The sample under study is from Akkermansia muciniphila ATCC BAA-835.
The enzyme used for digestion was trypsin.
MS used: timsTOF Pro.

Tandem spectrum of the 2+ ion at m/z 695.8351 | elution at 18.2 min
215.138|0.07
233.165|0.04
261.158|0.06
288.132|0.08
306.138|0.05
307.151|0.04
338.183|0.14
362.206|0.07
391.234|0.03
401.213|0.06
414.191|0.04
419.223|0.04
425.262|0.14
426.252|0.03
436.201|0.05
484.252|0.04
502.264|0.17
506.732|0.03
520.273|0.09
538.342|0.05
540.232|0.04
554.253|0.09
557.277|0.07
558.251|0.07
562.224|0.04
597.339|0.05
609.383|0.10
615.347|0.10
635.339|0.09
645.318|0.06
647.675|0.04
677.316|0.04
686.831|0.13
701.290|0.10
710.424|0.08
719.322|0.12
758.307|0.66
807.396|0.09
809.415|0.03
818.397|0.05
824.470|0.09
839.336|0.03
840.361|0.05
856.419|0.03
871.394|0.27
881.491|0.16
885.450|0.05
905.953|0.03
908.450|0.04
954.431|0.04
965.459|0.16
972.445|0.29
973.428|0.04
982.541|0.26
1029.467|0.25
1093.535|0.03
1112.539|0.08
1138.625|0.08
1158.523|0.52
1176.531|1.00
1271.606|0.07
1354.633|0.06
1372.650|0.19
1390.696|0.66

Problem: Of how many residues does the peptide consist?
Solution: 12 residues.

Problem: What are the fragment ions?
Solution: 338.183 is y2, 554.253 is y4, 701.290 is y5, 758.307 is y6, 871.394 is y7, 436.201 is y7(2+), 972.445 is y8, 1029.467 is y9, 1176.531 is y10, 645.318 is y11(2+), 215.138 is b2, 362.206 is b3, 419.223 is b4, 520.273 is b5, 807.396 is y7-64, 954.431 is y8-18, 965.459 is y9-64, 1112.539 is y10-64, 1158.523 is y10-18, 1271.606 is y11-18, 401.213 is b4-18, 502.264 is b5-18, 615.347 is b6-18, 391.234 is a4, 686.831 is p-18(2+), 233.165 is int IF-28, 261.158 is int IF

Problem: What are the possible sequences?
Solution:
* TIFGTLGM[Oxidation]TDYR (confidence 99%)

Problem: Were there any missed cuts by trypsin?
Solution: There are none.

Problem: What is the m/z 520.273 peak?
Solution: It is b5 at m/z 520.273: the first 5 residues (TIFGT), charge 1+.

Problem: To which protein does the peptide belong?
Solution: Threonine--tRNA ligase (thrS, B2UMJ4), residues 392 to 403.